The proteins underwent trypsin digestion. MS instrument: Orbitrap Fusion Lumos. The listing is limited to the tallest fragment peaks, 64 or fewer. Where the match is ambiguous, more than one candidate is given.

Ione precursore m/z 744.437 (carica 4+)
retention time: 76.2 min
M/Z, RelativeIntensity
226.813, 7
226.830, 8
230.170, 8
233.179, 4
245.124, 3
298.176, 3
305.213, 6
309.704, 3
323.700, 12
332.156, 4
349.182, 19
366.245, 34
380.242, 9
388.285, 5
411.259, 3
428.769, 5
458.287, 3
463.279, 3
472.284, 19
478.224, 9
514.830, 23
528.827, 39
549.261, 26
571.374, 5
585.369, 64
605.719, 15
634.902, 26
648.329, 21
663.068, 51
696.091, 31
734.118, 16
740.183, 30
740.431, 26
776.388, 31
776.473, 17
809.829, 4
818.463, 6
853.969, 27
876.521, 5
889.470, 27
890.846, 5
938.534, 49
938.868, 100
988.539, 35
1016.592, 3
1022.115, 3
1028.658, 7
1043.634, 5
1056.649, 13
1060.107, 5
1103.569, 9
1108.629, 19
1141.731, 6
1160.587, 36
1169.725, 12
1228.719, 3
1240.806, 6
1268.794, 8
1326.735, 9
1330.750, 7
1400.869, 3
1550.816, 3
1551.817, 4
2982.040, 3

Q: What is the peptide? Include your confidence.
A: (+304.21)-RANIPSILVNK(+304.21)GDVIQVAESSR (confidence 0.99)

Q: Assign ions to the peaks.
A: b(8)²⁺ 585.369, b(13)³⁺ 663.068, b(7)²⁺ 528.827, y(11) 1160.587, y(9) 988.539, y(7) 776.388, b(14)³⁺ 696.091, prec-NH3⁴⁺ 740.183, y(8) 889.470, y(13)²⁺ 853.969, prec-NH3⁴⁺+i 740.431, b(9)²⁺ 634.902, y(5) 549.261, y(6) 648.329, y(3) 349.182, b(6)²⁺ 472.284, y(18)²⁺ 1108.629, b(16)³⁺ 776.473, b(11)³⁺ 605.719, b(7) 1056.649, b(3)²⁺ 323.700, b(8) 1169.725, y(10) 1103.569, y(4) 478.224, b(4)²⁺ 380.242, b(9) 1268.794, a(9) 1240.806, cleaved tag 305.213, a(8) 1141.731, b(5)²⁺ 428.769, y(17)²⁺ 1060.107, b(14)²⁺ 1043.634, y(3)-NH3 332.156, y(16)²⁺ 1016.592, int. IPSI 411.259, int. IPS 298.176, y(2)-NH3 245.124, b(6)-H2O²⁺ 463.279

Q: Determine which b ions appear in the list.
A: b3, b4, b5, b6, b7, b8, b9, b11, b13, b14 and b16.

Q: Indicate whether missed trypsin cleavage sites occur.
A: n = 2; after R1 and K11.

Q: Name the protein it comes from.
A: Small ribosomal subunit protein uS4A (rpsD1, Q6MJ35), residues 131 to 152.